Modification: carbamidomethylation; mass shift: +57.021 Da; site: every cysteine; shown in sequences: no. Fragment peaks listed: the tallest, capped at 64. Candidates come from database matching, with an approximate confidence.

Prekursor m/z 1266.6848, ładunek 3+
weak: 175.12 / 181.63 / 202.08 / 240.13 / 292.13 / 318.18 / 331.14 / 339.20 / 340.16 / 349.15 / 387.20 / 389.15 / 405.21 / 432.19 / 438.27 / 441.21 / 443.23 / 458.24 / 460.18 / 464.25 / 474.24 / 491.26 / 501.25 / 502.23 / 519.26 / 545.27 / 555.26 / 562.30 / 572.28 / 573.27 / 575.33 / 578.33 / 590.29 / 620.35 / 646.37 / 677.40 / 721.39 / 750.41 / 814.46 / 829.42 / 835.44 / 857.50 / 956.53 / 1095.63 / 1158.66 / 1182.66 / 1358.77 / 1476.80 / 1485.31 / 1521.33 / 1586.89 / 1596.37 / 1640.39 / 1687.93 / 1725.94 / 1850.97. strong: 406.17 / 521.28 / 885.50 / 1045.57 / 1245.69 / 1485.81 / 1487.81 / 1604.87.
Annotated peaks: 202.08 -> b2 | 240.13 -> internal-APA | 292.13 -> internal-SFG | 318.18 -> internal-FGL | 331.14 -> b3-H2O | 339.20 -> internal-PLQ | 340.16 -> internal-PNQ | 349.15 -> b3 | 389.15 -> b4-NH3 | 405.21 -> internal-SFGL | 406.17 -> b4 | 438.27 -> internal-PLQV | 441.21 -> internal-PNQT | 443.23 -> internal-NQTV | 464.25 -> y4 | 491.26 -> a5 | 501.25 -> b5-H2O | 502.23 -> b5-NH3 | 519.26 -> b5 | 521.28 -> y5 | 562.30 -> a6 | 572.28 -> b6-H2O | 573.27 -> b6-NH3 | 575.33 -> internal-PLQVH | 578.33 -> internal-PAAPLQ | 590.29 -> b6 | 620.35 -> y6 | 646.37 -> internal-PLQVHA | 721.39 -> y7 | 829.42 -> b9 | 835.44 -> y8 | 1045.57 -> y10 | 1158.66 -> y11 | 1245.69 -> y12 | 1358.77 -> y13 | 1476.80 -> y28-NH3^2+ | 1485.31 -> y28^2+ | 1485.81 -> y28^2+ isotope | 1487.81 -> y14 | 1586.89 -> y15 | 1596.37 -> y31-NH3^2+ | 1604.87 -> y31^2+ | 1640.39 -> y32^2+ | 1687.93 -> y16
Candidate: NSFGLAPAAPLQVHAPLSPNQTVELSLPLNTVGSVMK
Match confidence: 99%
Modifications: none | Elemental formula: C170H277N45O51S | Calculated monoisotopic mass: 3797.0186 Da | Explained intensity: 76% | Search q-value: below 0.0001 | Neutral mass: 3797.033 Da | Order not shown by the fragments: N1-S2, P7-A9, P10-Q21, P28-L29, S34-K37

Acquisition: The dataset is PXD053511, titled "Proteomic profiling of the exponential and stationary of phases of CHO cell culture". Species of origin: Cricetulus griseus. Sample conditions: strain: CHO-K1GS (non-antibody producing); material: cell pellet; medium: CD FortiCHO with 4 mM L-glutamine; treatment: cycloheximide before harvest; dose: 100 µg/ml for 5 min; time: 96 h (exponential phase). Digestion of the proteins employed trypsin. MS/MS on Orbitrap Eclipse, fragmentation by HCD.